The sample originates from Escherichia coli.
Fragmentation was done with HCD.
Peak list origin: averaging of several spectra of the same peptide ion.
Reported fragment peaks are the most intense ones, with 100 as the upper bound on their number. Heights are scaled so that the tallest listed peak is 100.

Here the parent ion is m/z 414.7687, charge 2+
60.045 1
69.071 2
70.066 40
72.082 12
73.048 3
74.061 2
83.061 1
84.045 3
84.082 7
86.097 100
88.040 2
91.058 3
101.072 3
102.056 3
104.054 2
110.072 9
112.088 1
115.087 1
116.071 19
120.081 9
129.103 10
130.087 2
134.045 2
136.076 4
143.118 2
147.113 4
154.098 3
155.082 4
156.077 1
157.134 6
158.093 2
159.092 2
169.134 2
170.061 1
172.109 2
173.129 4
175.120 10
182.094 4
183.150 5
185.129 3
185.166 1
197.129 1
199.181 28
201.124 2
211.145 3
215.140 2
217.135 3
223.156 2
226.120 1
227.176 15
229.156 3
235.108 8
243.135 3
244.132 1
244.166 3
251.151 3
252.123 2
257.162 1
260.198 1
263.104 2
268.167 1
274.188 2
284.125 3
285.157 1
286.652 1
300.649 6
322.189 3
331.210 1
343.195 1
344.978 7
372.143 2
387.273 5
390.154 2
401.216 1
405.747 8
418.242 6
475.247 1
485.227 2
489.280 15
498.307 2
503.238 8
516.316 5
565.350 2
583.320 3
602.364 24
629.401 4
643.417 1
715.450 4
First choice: ILIASGVR 0.99
Modified residues: none; Chemical formula: C37H69N11O10; Matched intensity: 46%; Protein: UPF0313 protein YgiQ (ygiQ, Q46861); Species: Escherichia coli
Peaks accounted for: imm S (60.05); imm V (72.08); imm L/I (86.10); imm R-NH3 (112.09); int. IA-CO (157.13); y1-NH3 (158.09); y1 (175.12); int. IA (185.13); a2 (199.18); int. SGV-H2O (226.12); b2 (227.18); int. SGV (244.13); y2-NH3 (257.16); y2 (274.19); y3 (331.21); y4-NH3 (401.22); y4 (418.24); y5 (489.28); y6 (602.36); y7 (715.45)